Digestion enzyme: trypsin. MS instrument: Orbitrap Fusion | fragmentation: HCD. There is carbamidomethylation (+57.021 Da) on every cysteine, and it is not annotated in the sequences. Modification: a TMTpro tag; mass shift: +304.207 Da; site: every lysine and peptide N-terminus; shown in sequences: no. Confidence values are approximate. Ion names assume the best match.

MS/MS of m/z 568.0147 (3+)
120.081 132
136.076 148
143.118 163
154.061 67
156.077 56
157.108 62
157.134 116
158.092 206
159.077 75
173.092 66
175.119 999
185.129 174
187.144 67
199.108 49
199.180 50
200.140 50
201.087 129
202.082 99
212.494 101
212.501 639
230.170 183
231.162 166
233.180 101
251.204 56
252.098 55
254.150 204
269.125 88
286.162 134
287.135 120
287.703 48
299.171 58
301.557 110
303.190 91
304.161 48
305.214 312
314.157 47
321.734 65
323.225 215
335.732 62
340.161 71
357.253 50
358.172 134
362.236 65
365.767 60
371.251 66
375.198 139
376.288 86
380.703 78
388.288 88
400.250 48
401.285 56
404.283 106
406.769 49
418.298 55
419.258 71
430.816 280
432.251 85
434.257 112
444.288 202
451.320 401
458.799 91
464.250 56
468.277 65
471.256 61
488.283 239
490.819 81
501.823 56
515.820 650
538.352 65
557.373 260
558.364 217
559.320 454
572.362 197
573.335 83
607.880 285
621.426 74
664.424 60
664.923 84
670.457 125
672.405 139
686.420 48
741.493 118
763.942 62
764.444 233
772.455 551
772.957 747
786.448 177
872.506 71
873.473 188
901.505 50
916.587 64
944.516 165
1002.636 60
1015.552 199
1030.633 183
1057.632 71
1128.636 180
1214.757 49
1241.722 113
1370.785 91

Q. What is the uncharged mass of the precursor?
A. 1701.022 Da, calculated as (m/z − 1.00728) × 3.

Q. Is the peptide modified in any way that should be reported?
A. None to report.

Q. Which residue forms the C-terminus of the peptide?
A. Arginine (R)

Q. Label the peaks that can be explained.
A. y1 = 175.119, y2 = 304.161, y3 = 375.198, y4 = 488.283, y5 = 559.320, y6 = 672.405, y7 = 786.448, y8 = 873.473, y9 = 944.516, y10 = 1015.552, y11 = 1128.636, y12 = 1241.722, b1++ = 231.162, b2++ = 287.703, b6 = 916.587, b6++ = 458.799, b7 = 1030.633, b7++ = 515.820, b8++ = 572.362, b9 = 1214.757, b9++ = 607.880, b10++ = 664.424, y1-H2O = 157.108, y1-NH3 = 158.092, y2-NH3 = 287.135, y3-NH3 = 358.172, y4-NH3 = 471.256, y9-NH3++ = 464.250, b2-NH3 = 557.373, b3-NH3 = 670.457, b3-NH3++ = 335.732, b4-NH3 = 741.493, b4-NH3++ = 371.251, b5-NH3++ = 406.769, a7 = 1002.636, int(IA-CO) = 157.134, int(AS) = 159.077, int(AE-CO) = 173.092, int(IA) = 185.129, int(AE) = 201.087, int(SN) = 202.082, int(NIA) = 299.171, intact tag = 305.214, b10++ M+1 = 664.923

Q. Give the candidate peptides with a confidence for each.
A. RIIAASNIALAER (0.99)